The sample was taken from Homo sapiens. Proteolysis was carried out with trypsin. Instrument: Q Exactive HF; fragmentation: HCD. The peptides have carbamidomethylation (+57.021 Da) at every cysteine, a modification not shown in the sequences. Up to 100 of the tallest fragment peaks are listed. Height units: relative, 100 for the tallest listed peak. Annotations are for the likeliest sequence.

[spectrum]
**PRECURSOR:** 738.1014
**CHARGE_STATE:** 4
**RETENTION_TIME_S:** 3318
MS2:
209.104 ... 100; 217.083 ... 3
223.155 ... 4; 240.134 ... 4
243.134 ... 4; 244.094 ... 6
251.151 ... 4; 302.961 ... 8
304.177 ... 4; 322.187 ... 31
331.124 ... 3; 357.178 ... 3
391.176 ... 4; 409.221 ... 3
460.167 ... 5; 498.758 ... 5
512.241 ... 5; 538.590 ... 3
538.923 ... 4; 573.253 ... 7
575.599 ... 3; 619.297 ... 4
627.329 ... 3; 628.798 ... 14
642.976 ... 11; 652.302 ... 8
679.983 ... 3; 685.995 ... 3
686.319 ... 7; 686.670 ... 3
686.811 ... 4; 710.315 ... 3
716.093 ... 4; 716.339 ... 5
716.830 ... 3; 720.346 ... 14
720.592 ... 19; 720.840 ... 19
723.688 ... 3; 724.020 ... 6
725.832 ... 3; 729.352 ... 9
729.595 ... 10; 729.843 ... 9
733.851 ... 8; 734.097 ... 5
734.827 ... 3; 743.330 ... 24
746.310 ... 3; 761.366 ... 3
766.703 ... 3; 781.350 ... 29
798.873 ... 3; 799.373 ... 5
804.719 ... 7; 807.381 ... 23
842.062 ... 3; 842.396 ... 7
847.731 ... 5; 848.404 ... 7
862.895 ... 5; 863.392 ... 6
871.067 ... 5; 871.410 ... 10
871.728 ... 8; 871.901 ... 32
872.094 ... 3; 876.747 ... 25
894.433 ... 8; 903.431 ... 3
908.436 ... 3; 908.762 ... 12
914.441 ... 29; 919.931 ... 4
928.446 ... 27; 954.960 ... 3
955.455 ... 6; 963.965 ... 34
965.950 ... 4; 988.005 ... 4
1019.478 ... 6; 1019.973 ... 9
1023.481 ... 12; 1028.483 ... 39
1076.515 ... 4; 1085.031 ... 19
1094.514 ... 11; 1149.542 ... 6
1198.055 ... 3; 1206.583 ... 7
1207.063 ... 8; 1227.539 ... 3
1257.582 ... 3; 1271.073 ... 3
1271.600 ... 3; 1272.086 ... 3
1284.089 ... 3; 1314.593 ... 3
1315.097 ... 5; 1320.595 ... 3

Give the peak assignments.
209.104: b2, 1028.483: y16^2, 963.965: y15^2, 871.901: y13^2, 322.187: b3, 914.441: y22^3, 781.350: b7, 928.446: y14^2, 876.747: y21^3, 743.330: y11^2, 807.381: y12^2, 720.592: y23^4 iso1, 720.840: y23^4 iso2, 1085.031: y17^2, 628.798: y9^2, 720.346: y23^4, 1023.481: b9, 1094.514: b10, 642.976: y15^3, 1019.973: y16-NH3^2, 894.433: b8, 652.302: b6, 733.851: parent-NH3^4, 804.719: y19^3, 1206.583: y19^2, 686.319: y10^2, 1019.478: y16-H2O^2, 863.392: y13-NH3^2, 244.094: internal EN, 955.455: y15-NH3^2, 724.020: y17^3 iso1, 1149.542: y18^2, 498.758: y7^2, 1315.097: y21^2 iso1, 460.167: internal SENE, 799.373: y12-NH3^2 iso1, 847.731: y20^3, 512.241: b9^2, 734.097: parent-NH3^4 iso1, 862.895: y13-H2O^2, 1076.515: b10-H2O, 919.931: y14-NH3^2, 391.176: b7^2, 619.297: y14^3, 304.177: b3-H2O, 251.151: internal HL, 538.923: y12^3 iso1, 243.134: internal EL, 223.155: internal HL-CO, 331.124: internal SEN, 217.083: internal SE, 357.178: internal NEL, 685.995: y16^3, 538.590: y12^3, 954.960: y15-H2O^2, 798.873: y12-NH3^2, 1198.055: y19-NH3^2, 723.688: y17^3, 1314.593: y21^2, 1271.073: y20^2, 734.827: y11-NH3^2, 766.703: y18^3, 409.221: b4

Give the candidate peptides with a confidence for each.
AHLSENELEALEKNDMEQMKYRDR, 0.99